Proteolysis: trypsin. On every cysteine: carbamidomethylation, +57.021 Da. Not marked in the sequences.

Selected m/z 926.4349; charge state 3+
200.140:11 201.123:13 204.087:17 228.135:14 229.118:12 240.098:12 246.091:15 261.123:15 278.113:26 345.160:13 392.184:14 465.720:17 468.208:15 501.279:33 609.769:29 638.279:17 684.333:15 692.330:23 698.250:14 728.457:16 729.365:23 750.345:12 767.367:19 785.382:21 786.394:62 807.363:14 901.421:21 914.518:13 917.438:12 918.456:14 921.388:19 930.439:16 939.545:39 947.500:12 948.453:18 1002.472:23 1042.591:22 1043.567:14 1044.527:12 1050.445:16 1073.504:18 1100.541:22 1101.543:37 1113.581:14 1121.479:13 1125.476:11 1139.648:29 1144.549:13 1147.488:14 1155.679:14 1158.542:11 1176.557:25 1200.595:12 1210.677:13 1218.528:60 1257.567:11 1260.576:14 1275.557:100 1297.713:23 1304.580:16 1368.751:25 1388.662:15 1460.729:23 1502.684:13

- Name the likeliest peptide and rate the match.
  #1 QQLDAGATYLDVNIGPAENDGEDLMK (confidence 99%)

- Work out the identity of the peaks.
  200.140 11 unknown
201.123 13 unknown
204.087 17 unknown
228.135 14 unknown
229.118 12 unknown
240.098 12 b2-NH3
246.091 15 unknown
261.123 15 y2-NH3
278.113 26 unknown
345.160 13 unknown
392.184 14 int. YLD
465.720 17 unknown
468.208 15 b4-NH3
501.279 33 unknown
609.769 29 y11++
638.279 17 y12++
684.333 15 b7
692.330 23 y6
698.250 14 unknown
728.457 16 unknown
729.365 23 unknown
750.345 12 unknown
767.367 19 b8-H2O
785.382 21 b8
786.394 62 unknown
807.363 14 y7
901.421 21 unknown
914.518 13 unknown
917.438 12 unknown
918.456 14 unknown
921.388 19 unknown
930.439 16 b9-H2O
939.545 39 unknown
947.500 12 unknown
948.453 18 b9
1002.472 23 unknown
1042.591 22 unknown
1043.567 14 unknown
1044.527 12 unknown
1050.445 16 y9
1073.504 18 unknown
1100.541 22 unknown
1101.543 37 unknown
1113.581 14 unknown
1121.479 13 y10
1125.476 11 unknown
1139.648 29 unknown
1144.549 13 unknown
1147.488 14 unknown
1155.679 14 unknown
1158.542 11 b11-H2O
1176.557 25 b11
1200.595 12 unknown
1210.677 13 unknown
1218.528 60 y11
1257.567 11 unknown
1260.576 14 unknown
1275.557 100 y12
1297.713 23 unknown
1304.580 16 unknown
1368.751 25 unknown
1388.662 15 unknown
1460.729 23 unknown
1502.684 13 y14

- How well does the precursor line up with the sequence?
  The calculated value is m/z 926.4360, and the resulting error is -1.2 ppm.

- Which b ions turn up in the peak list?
  b7, b8, b9 and b11.

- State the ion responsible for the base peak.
  The m/z 1275.557 peak is y12, meaning the last 12 residues (GPAENDGEDLMK), charge 1+.

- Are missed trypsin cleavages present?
  Count: 0.